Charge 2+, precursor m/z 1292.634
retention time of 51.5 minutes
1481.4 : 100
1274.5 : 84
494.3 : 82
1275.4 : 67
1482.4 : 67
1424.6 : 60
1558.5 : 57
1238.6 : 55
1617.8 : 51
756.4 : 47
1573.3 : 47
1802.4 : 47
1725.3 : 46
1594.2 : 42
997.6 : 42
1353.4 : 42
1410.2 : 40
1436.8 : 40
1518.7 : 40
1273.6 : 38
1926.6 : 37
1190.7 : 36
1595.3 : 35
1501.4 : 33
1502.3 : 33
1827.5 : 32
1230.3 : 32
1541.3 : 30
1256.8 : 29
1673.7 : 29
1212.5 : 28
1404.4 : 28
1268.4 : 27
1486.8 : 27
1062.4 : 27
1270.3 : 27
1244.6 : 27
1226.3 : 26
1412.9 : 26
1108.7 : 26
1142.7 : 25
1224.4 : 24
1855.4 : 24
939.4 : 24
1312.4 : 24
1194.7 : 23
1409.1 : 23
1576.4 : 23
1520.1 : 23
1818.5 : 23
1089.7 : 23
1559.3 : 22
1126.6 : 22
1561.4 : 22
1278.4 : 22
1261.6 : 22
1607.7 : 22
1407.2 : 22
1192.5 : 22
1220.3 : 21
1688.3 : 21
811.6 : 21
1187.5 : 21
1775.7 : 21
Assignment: VTSEGALAEMLGADLQ[Deamidated]MLSGDPHLK (possible)
Interpreted peaks: 494.3 (y4), 1126.6 (y10), 1855.4 (y17), 1926.6 (y18), 1192.5 (y23++), 1230.3 (b13), 1212.5 (b13-H2O)

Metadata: Organism of origin: Rattus norvegicus. Sample details: strain: Brown Norway; material: retina. Proteins were digested with trypsin. MS instrument: LTQ Orbitrap Velos. Expect fragment mass errors of up to 0.5 m/z.